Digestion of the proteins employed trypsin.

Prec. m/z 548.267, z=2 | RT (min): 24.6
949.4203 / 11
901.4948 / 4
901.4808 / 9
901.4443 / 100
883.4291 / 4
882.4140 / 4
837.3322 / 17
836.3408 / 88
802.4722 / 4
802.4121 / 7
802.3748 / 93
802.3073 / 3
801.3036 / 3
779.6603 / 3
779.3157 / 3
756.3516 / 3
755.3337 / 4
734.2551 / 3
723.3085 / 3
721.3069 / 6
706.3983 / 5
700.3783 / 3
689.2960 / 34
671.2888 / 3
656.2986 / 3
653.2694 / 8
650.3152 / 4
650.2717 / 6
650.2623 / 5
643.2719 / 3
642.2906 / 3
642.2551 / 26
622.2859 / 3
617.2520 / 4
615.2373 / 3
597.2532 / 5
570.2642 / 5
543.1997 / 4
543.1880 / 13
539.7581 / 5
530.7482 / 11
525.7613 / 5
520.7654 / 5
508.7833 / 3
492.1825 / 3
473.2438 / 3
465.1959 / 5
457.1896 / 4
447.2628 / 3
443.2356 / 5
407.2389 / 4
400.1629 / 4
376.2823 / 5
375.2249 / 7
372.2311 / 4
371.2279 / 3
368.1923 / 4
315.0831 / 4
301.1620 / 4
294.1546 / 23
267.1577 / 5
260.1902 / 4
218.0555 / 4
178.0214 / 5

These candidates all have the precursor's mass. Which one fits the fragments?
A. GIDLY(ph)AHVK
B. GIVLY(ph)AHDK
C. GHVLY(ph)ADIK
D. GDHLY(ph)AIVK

Candidate C: GHVLY(ph)ADIK. Matched b and y fragment ions: 2 for A, 1 for B, 10 for C and 1 for D.

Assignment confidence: almost certain
Peaks accounted for: 375.2249 is y3 | 689.2960 is y5 | 802.3748 is y6 | 901.4443 is y7 | 294.1546 is b3 | 407.2389 is b4 | 650.2717 is b5 | 721.3069 is b6 | 836.3408 is b7 | 949.4203 is b8 | 671.2888 is y5-H2O | 883.4291 is y7-H2O | 539.7581 is precursor-NH3(2+) | 543.1880 is internal LY(ph)AD